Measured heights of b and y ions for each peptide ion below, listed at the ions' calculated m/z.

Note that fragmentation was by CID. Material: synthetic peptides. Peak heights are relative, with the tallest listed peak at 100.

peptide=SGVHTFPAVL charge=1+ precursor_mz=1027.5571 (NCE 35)
896.46 = 100 b9,
629.30 = 48 b6,
482.24 = 9 b5,
784.44 = 9 y7,
797.39 = 8 b8,
546.33 = 5 y5,
381.19 = 3 b4,
399.26 = 3 y4,
726.36 = 2 b7,
883.50 = 1 y8

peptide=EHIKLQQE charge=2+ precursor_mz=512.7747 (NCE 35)
645.36 = 100 y5,
758.44 = 95 y6,
276.12 = 42 y2,
380.19 = 42 b3,
448.25 = 40 y7++,
267.11 = 38 b2,
439.25 = 36 b7++,
749.43 = 23 b6,
375.22 = 13 b6++,
404.18 = 11 y3,
517.26 = 7 y4,
621.37 = 7 b5,
148.06 = 5 y1,
877.49 = 5 b7

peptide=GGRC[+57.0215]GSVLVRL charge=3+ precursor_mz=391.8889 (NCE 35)
500.36 = 100 y4,
337.66 = 53 b7++,
250.68 = 42 y4++,
387.27 = 40 y3,
530.31 = 33 y9++,
288.20 = 22 y2,
674.30 = 19 b7,
521.78 = 15 b10++,
300.22 = 14 y5++,
599.42 = 12 y5,
575.24 = 11 b6,
372.24 = 7 y7++,
488.20 = 5 b5,
132.10 = 4 y1,
271.15 = 4 b3,
443.73 = 4 b9++,
431.18 = 3 b4,
343.73 = 2 y6++

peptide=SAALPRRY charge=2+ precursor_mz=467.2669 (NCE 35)
230.11 = 100 b3,
159.08 = 44 b2,
376.73 = 42 b7++,
596.35 = 20 b6,
388.23 = 18 y6++,
338.18 = 16 y2,
343.20 = 15 b4,
591.34 = 15 y4,
298.68 = 13 b6++,
352.71 = 13 y5++,
296.17 = 11 y4++,
423.75 = 9 y7++,
182.08 = 4 y1,
440.25 = 2 b5,
704.42 = 2 y5,
775.46 = 2 y6

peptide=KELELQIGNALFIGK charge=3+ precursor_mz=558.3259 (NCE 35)
819.47 = 100 y8,
741.41 = 96 b6,
577.37 = 59 y5,
762.45 = 59 y7,
548.80 = 58 b10++,
735.42 = 58 b13++,
464.29 = 53 y4,
466.78 = 53 y9++,
371.23 = 52 b3,
427.75 = 50 b7++,
456.26 = 38 b8++,
613.36 = 37 b5,
932.56 = 36 y9,
605.35 = 34 b11++,
678.88 = 31 b12++,
648.41 = 25 y6,
854.50 = 23 b7,
500.27 = 22 b4,
763.93 = 22 b14++,
513.28 = 21 b9++,
204.13 = 20 y2,
317.22 = 16 y3,
530.81 = 15 y10++,
410.24 = 14 y8++,
587.35 = 11 y11++,
186.12 = 7 b3++,
911.52 = 7 b8,
381.73 = 6 y7++,
307.18 = 4 b5++,
708.42 = 4 y13++,
651.87 = 3 y12++,
772.94 = 3 y14++,
1096.60 = 3 b10,
324.71 = 2 y6++,
258.14 = 1 b2

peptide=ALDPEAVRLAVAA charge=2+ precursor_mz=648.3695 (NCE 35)
568.33 = 100 b11++,
603.85 = 90 b12++,
498.80 = 57 y10++,
1036.58 = 28 b10,
996.58 = 24 y10,
1135.65 = 24 b11,
600.38 = 17 y6,
696.36 = 14 b7,
518.79 = 12 b10++,
699.45 = 10 y7,
852.46 = 10 b8,
1111.61 = 9 y11,
300.16 = 8 b3,
556.31 = 7 y11++,
597.29 = 7 b6,
770.49 = 6 y8,
260.16 = 5 y3,
965.54 = 5 b9,
612.85 = 4 y12++,
426.73 = 3 b8++,
483.27 = 3 b9++,
526.25 = 3 b5,
444.28 = 2 y5,
899.53 = 2 y9

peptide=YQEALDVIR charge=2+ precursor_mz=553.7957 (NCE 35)
815.46 = 100 y7,
292.13 = 38 b2,
686.42 = 27 y6,
502.30 = 15 y4,
615.38 = 14 y5,
421.17 = 12 b3,
387.27 = 6 y3,
492.21 = 6 b4,
472.26 = 5 y8++,
605.29 = 5 b5,
288.20 = 4 y2,
720.32 = 3 b6,
175.12 = 2 y1,
819.39 = 2 b7,
932.47 = 2 b8

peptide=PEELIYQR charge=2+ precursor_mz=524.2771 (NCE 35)
821.45 = 100 y6,
466.24 = 90 y3,
579.32 = 64 y4,
469.23 = 48 b4,
692.41 = 48 y5,
227.10 = 43 b2,
356.15 = 41 b3,
582.31 = 22 b5,
950.49 = 21 y7,
303.18 = 10 y2,
745.38 = 8 b6,
175.12 = 7 y1,
873.44 = 4 b7

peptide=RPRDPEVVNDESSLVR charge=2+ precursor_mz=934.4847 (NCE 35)
1343.68 = 100 y12,
690.38 = 60 y6,
856.43 = 46 y15++,
1178.59 = 39 b10,
525.29 = 37 b4,
847.43 = 18 b15++,
1458.71 = 14 y13,
561.34 = 10 y5,
672.34 = 10 y12++,
1063.56 = 9 b9,
1117.58 = 9 y10,
410.26 = 7 b3,
805.41 = 7 y7,
1614.81 = 7 y14,
751.38 = 5 b6,
919.45 = 5 y8,
1307.63 = 4 b11,
589.80 = 3 b10++,
654.32 = 3 b11++,
807.91 = 3 y14++,
1693.85 = 3 b15,
741.35 = 1 b13++

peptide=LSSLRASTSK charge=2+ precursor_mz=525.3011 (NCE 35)
468.76 = 100 y9++,
903.49 = 61 b9,
425.24 = 44 y8++,
849.48 = 44 y8,
816.46 = 41 b8,
493.26 = 24 y5,
936.51 = 24 y9,
715.41 = 22 b7,
649.36 = 20 y6,
557.34 = 17 b5,
234.14 = 15 y2,
628.38 = 12 b6,
762.45 = 12 y7,
201.12 = 10 b2,
335.19 = 10 y3,
422.22 = 7 y4,
452.25 = 7 b9++,
325.19 = 5 y6++,
381.73 = 5 y7++,
401.24 = 2 b4

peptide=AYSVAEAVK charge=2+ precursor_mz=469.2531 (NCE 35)
703.40 = 100 y7,
235.11 = 32 b2,
517.30 = 19 y5,
616.37 = 11 y6,
322.14 = 6 b3,
791.39 = 6 b8,
421.21 = 4 b4,
446.26 = 4 y4,
147.11 = 2 y1,
433.73 = 2 y8++

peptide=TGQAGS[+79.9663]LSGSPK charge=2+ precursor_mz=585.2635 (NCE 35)
883.39 = 100 y9,
812.35 = 84 y8,
358.17 = 78 b4,
475.25 = 74 y5,
506.23 = 60 y10++,
244.17 = 56 y2,
287.14 = 56 b3,
388.22 = 30 y4,
755.33 = 25 y7,
331.20 = 23 y3,
926.36 = 14 b10,
534.74 = 12 y11++,
415.19 = 10 b5,
782.31 = 5 b8,
442.20 = 4 y9++,
839.33 = 4 b9,
406.68 = 3 y8++,
695.28 = 3 b7,
1023.41 = 3 b11,
588.34 = 2 y6